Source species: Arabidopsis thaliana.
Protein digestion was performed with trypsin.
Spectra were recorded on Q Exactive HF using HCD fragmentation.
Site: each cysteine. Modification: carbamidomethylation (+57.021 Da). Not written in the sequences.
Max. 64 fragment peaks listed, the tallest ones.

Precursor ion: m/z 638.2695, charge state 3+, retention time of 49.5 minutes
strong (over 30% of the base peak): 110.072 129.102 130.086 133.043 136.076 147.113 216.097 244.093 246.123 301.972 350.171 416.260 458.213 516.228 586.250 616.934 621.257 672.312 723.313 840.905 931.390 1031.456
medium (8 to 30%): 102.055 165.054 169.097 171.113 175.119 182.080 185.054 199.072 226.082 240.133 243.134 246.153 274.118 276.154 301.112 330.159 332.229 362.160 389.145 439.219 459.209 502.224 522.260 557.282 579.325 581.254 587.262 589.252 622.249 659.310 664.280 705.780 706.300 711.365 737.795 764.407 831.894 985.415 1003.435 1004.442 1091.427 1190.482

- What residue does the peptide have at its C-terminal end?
  That is lysine (K).

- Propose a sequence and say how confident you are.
  * RWDVDSGDCVHM[+15.9949]YEK (99%)

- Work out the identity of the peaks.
  102.055 -> E immonium | 110.072 -> H immonium | 129.102 -> y(1)-H2O | 130.086 -> y(1)-NH3 | 133.043 -> C(cam) immonium | 136.076 -> Y immonium | 147.113 -> y(1) | 276.154 -> y(2) | 330.159 -> y(5)-CH4SO^2 | 362.160 -> y(5)^2 | 439.219 -> y(3) | 458.213 -> b(3) | 557.282 -> b(4) | 586.250 -> y(4) | 589.252 -> y(10)-CH4SO^2 | 616.934 -> precursor-CH4SO^3 | 621.257 -> y(10)^2 | 659.310 -> y(5)-CH4SO | 664.280 -> b(11)^2 | 672.312 -> b(5) | 706.300 -> y(5)-NH3 | 723.313 -> y(5) | 737.795 -> b(12)^2 | 931.390 -> b(8) | 1091.427 -> b(9) | 1190.482 -> b(10)

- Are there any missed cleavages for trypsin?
  1, after R1.